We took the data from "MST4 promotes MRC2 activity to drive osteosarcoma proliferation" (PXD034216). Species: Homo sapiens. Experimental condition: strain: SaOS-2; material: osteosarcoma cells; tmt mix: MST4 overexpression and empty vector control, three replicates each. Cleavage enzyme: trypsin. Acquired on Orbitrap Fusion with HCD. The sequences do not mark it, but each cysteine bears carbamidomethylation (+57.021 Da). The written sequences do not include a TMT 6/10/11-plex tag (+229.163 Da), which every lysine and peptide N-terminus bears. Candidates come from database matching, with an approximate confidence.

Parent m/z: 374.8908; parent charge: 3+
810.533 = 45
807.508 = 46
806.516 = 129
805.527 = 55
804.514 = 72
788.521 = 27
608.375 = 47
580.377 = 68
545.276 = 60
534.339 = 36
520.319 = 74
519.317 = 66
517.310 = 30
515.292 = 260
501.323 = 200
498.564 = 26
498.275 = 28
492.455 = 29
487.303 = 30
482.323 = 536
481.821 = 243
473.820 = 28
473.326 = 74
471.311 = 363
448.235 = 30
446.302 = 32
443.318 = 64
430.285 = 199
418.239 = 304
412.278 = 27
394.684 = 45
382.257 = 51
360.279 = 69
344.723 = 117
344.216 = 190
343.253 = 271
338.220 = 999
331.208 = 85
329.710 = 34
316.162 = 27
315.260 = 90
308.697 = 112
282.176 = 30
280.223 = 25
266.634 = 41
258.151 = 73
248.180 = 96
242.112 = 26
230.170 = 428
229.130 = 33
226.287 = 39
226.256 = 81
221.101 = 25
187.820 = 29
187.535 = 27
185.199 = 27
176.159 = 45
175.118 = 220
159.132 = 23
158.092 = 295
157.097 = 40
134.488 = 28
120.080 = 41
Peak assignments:
230.170	intact tag
471.311	b(2)
418.239	y(4)
158.092	y(1)-NH3
343.253	b(1)
515.292	y(5)
175.118	y(1)
315.260	a(1)
331.208	y(3)
258.151	y(5)++
580.377	a(3)
443.318	a(2)
608.375	b(3)
242.112	internal-PSG
Best hit: LQHPSGVR (confidence 0.98)
Precursor mass error: -0.2 ppm
Neutral mass: 1121.651 Da